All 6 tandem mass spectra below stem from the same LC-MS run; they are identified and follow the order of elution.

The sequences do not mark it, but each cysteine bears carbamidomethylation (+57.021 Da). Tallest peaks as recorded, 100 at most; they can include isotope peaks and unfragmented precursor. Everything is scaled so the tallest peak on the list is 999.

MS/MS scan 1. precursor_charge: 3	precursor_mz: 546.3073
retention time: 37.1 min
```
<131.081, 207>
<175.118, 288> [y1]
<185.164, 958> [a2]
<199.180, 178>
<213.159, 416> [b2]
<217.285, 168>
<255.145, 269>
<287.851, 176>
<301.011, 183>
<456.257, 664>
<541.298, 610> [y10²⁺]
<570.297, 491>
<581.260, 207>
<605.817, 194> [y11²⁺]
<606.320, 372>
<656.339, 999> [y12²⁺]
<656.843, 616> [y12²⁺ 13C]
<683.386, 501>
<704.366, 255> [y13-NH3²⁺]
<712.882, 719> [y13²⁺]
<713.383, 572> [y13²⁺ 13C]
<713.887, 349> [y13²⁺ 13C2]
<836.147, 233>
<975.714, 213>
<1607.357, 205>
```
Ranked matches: {"VLLTEASAHLRPSSR": "highly likely, 90%"}
Matched intensity: 59% | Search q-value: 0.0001 | Measured neutral mass: 1635.900 Da

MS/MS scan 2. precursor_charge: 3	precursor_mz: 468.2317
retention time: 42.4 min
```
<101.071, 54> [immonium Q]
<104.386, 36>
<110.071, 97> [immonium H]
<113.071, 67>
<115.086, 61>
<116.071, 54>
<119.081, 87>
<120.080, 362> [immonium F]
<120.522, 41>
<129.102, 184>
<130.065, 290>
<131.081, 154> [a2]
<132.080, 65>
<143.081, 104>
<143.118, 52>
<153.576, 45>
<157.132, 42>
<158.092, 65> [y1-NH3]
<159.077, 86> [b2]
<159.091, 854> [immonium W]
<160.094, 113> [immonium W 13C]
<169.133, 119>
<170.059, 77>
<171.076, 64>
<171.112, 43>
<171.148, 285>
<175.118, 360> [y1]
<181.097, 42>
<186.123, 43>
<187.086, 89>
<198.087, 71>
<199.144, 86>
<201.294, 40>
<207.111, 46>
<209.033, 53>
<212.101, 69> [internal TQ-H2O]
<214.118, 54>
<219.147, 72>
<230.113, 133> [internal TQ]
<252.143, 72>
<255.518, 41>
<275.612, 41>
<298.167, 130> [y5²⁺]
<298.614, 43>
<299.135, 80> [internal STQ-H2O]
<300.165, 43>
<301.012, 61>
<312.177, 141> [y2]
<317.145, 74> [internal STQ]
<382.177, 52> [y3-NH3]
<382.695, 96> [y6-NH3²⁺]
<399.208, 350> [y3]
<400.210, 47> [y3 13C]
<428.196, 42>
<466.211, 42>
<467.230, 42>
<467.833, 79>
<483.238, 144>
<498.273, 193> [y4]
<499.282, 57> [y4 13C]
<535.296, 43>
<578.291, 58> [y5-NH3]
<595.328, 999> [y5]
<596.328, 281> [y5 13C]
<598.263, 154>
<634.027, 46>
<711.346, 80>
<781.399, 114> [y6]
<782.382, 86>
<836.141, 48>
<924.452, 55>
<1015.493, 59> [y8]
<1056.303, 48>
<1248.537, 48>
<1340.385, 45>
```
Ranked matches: {"ASTQSFWPVSHR": "almost certain, 99%"}
Matched intensity: 58% | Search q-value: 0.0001 | Measured neutral mass: 1401.673 Da

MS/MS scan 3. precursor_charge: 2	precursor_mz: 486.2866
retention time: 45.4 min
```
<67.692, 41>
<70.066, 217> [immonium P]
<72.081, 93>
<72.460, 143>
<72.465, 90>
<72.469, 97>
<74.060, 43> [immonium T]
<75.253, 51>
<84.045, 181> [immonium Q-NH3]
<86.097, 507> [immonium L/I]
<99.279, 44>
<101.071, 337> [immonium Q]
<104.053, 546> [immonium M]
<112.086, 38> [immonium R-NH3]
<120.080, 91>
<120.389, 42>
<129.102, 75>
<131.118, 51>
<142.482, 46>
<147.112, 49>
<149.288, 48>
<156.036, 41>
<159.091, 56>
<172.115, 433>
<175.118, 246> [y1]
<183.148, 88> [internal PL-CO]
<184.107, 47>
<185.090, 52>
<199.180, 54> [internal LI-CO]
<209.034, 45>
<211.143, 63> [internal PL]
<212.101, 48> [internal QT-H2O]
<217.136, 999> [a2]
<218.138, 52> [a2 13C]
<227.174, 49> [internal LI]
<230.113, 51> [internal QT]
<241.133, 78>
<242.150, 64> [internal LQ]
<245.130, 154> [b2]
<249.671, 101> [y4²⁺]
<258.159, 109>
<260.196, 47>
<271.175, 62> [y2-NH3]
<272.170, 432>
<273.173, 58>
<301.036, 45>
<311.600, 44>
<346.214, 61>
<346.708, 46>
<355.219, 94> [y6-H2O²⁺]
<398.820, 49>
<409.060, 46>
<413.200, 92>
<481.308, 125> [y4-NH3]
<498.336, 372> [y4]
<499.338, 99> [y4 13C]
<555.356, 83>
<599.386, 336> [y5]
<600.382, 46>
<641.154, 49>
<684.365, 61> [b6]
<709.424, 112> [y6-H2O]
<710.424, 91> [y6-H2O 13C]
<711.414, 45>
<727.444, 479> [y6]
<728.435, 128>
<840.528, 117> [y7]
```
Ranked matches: {"MLQTPLIR": "almost certain, 99%"}
Matched intensity: 65% | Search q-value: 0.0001 | Measured neutral mass: 970.559 Da

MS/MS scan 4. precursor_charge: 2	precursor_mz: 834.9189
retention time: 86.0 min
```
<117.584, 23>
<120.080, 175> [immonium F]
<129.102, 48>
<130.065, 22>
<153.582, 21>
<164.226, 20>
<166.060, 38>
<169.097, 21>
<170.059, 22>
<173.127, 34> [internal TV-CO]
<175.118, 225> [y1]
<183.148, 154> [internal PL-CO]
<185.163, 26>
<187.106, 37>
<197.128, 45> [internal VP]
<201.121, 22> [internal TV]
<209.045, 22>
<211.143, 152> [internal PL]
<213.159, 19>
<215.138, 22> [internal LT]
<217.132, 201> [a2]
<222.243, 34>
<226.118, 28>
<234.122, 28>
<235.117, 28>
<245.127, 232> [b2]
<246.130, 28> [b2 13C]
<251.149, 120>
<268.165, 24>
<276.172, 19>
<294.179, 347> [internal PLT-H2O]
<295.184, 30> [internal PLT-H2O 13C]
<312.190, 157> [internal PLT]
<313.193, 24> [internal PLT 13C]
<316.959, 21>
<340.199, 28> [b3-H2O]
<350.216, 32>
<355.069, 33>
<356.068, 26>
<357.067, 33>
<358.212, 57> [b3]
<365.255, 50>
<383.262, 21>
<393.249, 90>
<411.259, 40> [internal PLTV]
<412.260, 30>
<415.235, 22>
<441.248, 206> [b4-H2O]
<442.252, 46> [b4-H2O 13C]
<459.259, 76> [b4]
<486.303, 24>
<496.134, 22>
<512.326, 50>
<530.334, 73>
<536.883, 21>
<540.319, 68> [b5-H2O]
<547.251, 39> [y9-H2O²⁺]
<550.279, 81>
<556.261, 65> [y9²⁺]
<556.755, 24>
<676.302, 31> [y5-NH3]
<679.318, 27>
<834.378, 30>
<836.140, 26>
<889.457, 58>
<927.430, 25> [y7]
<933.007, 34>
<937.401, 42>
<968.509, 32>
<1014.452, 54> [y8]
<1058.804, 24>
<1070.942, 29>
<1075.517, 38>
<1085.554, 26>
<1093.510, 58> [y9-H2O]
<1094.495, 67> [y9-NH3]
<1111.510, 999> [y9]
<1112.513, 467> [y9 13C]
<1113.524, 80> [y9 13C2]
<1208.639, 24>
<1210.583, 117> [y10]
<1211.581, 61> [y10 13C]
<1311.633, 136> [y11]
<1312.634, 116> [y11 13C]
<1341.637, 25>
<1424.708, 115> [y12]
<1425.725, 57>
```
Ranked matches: {"FPLTVPSSFQQFDR": "almost certain, 99%"}
Matched intensity: 74% | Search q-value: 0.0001 | Measured neutral mass: 1667.823 Da

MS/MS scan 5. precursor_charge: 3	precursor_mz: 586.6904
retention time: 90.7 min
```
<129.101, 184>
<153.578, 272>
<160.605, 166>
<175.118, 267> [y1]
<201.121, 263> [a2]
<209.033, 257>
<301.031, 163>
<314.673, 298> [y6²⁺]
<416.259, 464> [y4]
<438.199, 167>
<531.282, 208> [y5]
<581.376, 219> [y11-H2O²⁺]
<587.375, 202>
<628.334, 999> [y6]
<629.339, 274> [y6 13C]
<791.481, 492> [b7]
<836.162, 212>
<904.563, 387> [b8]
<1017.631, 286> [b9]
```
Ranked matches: {"DIPRPIVLLLPDAAVR": "highly likely, 90%"}
Matched intensity: 72% | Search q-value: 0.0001 | Measured neutral mass: 1757.049 Da

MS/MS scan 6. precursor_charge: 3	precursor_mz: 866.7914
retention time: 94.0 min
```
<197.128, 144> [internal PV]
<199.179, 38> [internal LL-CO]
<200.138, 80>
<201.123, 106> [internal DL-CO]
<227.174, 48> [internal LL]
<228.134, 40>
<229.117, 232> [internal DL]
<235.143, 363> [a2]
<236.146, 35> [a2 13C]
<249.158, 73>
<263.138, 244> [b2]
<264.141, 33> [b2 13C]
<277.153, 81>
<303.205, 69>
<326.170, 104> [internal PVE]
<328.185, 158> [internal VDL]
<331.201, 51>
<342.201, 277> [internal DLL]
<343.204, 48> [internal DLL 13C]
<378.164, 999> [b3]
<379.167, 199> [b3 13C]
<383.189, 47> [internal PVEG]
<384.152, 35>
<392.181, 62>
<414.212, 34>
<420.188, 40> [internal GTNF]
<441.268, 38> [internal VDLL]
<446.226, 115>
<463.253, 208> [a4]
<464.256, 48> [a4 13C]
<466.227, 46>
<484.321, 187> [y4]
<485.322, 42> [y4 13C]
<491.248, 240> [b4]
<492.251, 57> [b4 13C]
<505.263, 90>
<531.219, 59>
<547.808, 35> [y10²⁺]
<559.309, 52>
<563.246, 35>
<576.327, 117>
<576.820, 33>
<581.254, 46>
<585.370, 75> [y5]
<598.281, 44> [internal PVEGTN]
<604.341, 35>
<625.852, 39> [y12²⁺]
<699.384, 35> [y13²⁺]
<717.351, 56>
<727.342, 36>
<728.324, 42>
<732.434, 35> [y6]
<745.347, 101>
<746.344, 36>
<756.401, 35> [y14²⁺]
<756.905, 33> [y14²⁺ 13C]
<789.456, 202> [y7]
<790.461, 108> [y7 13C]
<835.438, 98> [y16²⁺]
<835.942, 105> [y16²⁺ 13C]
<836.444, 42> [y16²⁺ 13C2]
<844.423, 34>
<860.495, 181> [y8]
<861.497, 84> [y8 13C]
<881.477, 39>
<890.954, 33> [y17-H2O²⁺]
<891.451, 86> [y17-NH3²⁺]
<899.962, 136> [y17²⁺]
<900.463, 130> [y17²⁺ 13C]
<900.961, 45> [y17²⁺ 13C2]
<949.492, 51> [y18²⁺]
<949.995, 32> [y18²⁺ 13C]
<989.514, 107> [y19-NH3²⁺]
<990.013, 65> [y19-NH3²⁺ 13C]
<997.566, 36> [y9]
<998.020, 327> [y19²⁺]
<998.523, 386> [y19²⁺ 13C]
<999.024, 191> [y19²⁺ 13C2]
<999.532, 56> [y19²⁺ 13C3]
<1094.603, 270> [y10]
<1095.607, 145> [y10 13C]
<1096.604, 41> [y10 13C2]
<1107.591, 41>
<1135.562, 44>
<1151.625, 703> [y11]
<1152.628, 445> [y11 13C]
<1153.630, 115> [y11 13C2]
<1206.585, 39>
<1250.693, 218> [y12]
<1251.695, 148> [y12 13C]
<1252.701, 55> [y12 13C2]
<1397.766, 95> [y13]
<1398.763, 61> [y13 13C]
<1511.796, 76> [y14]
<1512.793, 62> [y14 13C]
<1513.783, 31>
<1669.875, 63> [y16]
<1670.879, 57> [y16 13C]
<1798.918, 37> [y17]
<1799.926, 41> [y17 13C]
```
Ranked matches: {"YVDLLPVEGTNFVGPHAGFTPLVR": "almost certain, 99%"}
Matched intensity: 85% | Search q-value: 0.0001 | Measured neutral mass: 2597.352 Da

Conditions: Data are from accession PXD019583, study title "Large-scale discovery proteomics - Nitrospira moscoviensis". Organism of origin: Nitrospira moscoviensis. Experimental condition: run type: fraction series; strain: M-1; genome: NZ_CP011801.1; material: cells; medium: NOB mineral salts medium with nitrite; setting: membrane bioreactor, steady state; extract: soluble protein fraction, high pH reversed-phase fractionated; fraction: high pH fraction 7. The protease here was trypsin. MS instrument: Q Exactive.